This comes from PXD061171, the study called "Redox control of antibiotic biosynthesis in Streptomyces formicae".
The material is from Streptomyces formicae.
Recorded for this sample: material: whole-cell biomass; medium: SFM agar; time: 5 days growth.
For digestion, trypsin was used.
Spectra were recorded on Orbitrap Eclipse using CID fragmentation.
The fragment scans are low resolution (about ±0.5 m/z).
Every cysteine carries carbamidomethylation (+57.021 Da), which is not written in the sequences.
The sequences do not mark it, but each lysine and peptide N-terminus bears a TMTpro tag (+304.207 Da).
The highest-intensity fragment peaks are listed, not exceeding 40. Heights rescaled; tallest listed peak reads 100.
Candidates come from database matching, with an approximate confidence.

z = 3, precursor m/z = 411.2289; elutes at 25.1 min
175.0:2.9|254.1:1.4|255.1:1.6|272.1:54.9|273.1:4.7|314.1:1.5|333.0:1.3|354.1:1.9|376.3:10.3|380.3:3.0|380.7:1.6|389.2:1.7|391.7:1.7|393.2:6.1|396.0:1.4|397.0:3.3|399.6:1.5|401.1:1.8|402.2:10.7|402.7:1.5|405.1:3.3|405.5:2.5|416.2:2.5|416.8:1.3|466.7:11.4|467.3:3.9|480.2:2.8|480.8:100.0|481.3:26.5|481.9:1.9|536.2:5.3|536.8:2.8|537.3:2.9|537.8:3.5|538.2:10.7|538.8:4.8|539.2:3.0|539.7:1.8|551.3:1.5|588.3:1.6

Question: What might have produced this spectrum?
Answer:
* RSGPEEPR (98%)

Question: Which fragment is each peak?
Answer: b6(2+) 480.8 | y2 272.1 | y1 175.0 | b5(2+) 416.2

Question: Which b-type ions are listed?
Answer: b5 and b6.

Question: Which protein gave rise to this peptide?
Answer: Transcriptional regulator, PadR family (KY5_0933, A0A291Q2H7), residues 78 to 85.

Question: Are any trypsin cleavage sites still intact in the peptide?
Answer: 1, namely after R1.